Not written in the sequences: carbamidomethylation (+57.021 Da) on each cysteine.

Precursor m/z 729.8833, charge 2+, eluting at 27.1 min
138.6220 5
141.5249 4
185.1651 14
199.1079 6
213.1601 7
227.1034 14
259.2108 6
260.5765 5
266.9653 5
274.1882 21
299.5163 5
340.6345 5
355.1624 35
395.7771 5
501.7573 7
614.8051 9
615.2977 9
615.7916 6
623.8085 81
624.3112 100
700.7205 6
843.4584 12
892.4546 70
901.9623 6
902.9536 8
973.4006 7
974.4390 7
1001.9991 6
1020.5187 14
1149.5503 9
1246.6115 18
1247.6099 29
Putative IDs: {"VIPEQPTAAYDVR": "90%"}
Molecular formula: C65H103N17O21
Calculated mass: 1457.7514 Da
Bonds covered: 5 of 12
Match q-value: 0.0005
Order not shown by the fragments: V1-I2, P6-D11, V12-R13
Fragment ions: a2 at 185.1651; internal PT at 199.1079; b2 at 213.1601; internal PE at 227.1034; y2 at 274.1882; internal PEQ at 355.1624; y9-H2O²⁺ at 501.7573; y11-H2O²⁺ at 614.8051; y11-NH3²⁺ at 615.2977; y11²⁺ at 623.8085; y11²⁺+i at 624.3112; y8 at 892.4546; y9 at 1020.5187; y10 at 1149.5503; y11 at 1246.6115

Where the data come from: The sample was sourced from Ferrimicrobium acidiphilum DSM 19497. Conditions of this sample: strain: DSM 19497; material: cells. Digest: trypsin. Measured on Orbitrap Fusion (HCD).